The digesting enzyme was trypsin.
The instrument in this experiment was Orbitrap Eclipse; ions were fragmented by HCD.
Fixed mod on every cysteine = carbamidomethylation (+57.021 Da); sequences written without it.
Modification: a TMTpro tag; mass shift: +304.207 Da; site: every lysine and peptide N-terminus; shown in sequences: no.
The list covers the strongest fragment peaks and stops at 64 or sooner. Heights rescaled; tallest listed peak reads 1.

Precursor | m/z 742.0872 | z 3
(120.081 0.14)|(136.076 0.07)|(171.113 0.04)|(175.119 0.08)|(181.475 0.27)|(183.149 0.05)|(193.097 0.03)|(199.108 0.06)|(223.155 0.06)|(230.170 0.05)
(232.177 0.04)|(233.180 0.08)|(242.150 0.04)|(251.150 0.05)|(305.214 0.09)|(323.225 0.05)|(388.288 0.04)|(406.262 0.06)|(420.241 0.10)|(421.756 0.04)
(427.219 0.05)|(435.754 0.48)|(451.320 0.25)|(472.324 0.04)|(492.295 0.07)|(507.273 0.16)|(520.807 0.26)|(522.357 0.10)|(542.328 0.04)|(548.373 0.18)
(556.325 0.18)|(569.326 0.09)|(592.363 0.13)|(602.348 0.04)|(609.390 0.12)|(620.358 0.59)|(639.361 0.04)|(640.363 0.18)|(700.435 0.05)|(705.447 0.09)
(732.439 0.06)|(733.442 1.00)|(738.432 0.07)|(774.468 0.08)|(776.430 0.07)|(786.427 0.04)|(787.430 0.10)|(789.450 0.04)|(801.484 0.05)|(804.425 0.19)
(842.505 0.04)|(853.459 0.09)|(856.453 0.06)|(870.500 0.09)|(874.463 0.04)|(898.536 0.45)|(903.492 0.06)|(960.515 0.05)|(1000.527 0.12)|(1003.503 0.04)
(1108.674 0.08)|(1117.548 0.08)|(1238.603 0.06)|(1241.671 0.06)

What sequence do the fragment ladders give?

The precursor, m/z 742.0872 with charge state 3+, has neutral mass 2223.240 Da.

The y ions, taken from the C-terminus, build up from water plus a proton (19.018):
y1 451.320: +432.302 = K(+304.21)
y2 522.357: +71.037 = A
y3 609.390: +87.033 = S
y4 738.432: +129.042 = E
y5 853.459: +115.027 = D
y6 1000.527: +147.068 = F
y 1241.671: +241.144 = a gap consistent with L/I + Q
Final y -> MH+: 982.58 = an open gap

From a start of one proton (1.007), the b ions read from the N-terminal end:
b1 420.241: +419.234 = D with the terminal +304.21
b2 507.273: +87.032 = S
b3 620.358: +113.085 = L/I
b4 733.442: +113.084 = L/I
b5 870.500: +137.058 = H

The complement of y 1241.671 lies 113.08 from b 870.500: L/I

That gives DSLLHL<241.144>FDESAK; these steps do not settle the rest. I and L are not distinguished.

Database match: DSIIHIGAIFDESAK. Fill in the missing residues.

GAI weighs 241.143, for the gap of 241.144.
Total: 2223.240 Da calculated, 2223.240 Da from the precursor.

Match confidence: near certain
Peak assignments: imm(F) 120.081, internal IG 171.113, internal IH-CO 223.155, internal IGA 242.150, internal IH 251.150, whole tag 305.214, b1 420.241, b5²⁺ 435.754, y1 451.320, b6²⁺ 492.295, b2 507.273, b7²⁺ 520.807, y2 522.357, b8²⁺ 556.325, a3 592.363, b3-H2O 602.348, y3 609.390, b3 620.358, a4 705.447, b4 733.442, y4 738.432, a5 842.505, y5 853.459, b5 870.500, y6 1000.527, y9 1241.671